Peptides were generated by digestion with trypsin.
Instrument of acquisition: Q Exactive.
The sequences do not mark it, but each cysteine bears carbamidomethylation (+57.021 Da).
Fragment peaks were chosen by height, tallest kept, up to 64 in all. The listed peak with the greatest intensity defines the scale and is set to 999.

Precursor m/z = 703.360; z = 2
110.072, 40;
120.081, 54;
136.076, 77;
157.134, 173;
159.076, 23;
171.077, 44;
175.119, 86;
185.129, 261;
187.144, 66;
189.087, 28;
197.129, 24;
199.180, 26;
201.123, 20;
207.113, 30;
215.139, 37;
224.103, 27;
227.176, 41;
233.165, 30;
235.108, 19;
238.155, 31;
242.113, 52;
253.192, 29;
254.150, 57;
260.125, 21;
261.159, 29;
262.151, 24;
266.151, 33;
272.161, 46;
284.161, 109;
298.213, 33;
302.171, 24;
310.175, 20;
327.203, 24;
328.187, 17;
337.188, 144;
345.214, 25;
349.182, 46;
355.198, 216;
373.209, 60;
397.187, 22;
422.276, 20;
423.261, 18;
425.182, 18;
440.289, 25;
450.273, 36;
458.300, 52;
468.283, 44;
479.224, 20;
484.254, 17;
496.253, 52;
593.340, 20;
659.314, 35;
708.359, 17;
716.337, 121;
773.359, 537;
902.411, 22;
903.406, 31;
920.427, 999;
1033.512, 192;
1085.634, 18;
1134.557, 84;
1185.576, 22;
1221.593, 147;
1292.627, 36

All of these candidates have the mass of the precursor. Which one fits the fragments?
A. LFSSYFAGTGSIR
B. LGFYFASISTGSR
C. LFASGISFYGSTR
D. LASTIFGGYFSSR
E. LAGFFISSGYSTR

Answer: D
b and y ion matches: 3 for A, 3 for B, 3 for C, 15 for D and 4 for E.

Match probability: 0.99
Fragment annotation:
ion	m/z
y_8	920.43
y_7	773.36
b_2	185.13
b_4-H2O	355.20
y_9	1033.51
a_2	157.13
y_11	1221.59
y_6	716.34
internal STI-H2O	284.16
y_1	175.12
y_10	1134.56
immonium Y	136.08
internal TI-CO	187.14
b_4	373.21
b_3-H2O	254.15
immonium F	120.08
y_4	496.25
internal AST-H2O	242.11
y_3	349.18
b_3	272.16
b_5-H2O	468.28
internal ST-H2O	171.08
internal TI	215.14
y_12	1292.63
y_5	659.31
y_8-NH3	903.41
internal IF-CO	233.17
internal FS-CO	207.11
internal IF	261.16
internal ST	189.09
a_4	345.21
y_2	262.15
internal TI-H2O	197.13
internal STI	302.17
internal AS	159.08
y_8-H2O	902.41
internal AST	260.13
y_4-NH3	479.22
internal FS	235.11
internal FGGY	425.18